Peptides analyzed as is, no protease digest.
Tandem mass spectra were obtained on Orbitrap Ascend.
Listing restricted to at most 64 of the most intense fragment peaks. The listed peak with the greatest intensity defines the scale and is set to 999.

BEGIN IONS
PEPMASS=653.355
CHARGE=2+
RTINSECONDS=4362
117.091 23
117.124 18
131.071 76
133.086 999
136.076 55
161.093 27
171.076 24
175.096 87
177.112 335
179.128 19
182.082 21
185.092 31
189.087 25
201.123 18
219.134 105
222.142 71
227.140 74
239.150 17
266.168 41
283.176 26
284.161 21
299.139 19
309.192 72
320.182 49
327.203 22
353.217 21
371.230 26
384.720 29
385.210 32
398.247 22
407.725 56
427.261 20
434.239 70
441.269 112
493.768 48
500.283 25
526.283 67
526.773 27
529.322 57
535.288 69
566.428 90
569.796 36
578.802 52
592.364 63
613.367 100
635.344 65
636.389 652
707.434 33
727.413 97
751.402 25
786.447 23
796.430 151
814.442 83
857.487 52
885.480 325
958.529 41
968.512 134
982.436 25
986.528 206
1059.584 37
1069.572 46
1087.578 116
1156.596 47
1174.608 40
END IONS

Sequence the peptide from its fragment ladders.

The neutral mass calculated from the precursor m/z 653.355 and charge 2+ is 1304.695 Da.

From a start of one proton (1.007), the b ions read from the N-terminal end:
b 500.283: +499.276 = a gap (residues unknown)
b 613.367: +113.084 = L/I
b 727.413: +114.046 = N
b 814.442: +87.029 = S
b 885.480: +71.038 = A
b 986.528: +101.048 = T
b 1087.578: +101.050 = T
b 1174.608: +87.030 = S
From: last b ion; to: whole peptide (MH+ - H2O); difference: 113.08 = L/I

Combined: [gap 499.276]LNSATTSL. These steps give only the mass of each gap. Read L as L or I.

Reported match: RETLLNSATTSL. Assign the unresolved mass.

RETL accounts for the 499.276 gap (calc. 499.275).
Total: 1304.694 Da calculated, 1304.695 Da from the precursor.

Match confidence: 0.99
Fragment ions: y(2)-H2O (201.123), y(2) (219.134), y(3) (320.182), b(7)++ (407.725), b(8)-H2O++ (434.239), b(9)++ (493.768), b(4) (500.283), b(10)-H2O++ (535.288), b(11)-H2O++ (578.802), b(5) (613.367), b(6) (727.413), a(7) (786.447), b(7)-H2O (796.430), b(7) (814.442), a(8) (857.487), b(8) (885.480), a(9) (958.529), b(9)-H2O (968.512), b(9) (986.528), a(10) (1059.584), b(10)-H2O (1069.572), b(10) (1087.578), b(11)-H2O (1156.596), b(11) (1174.608)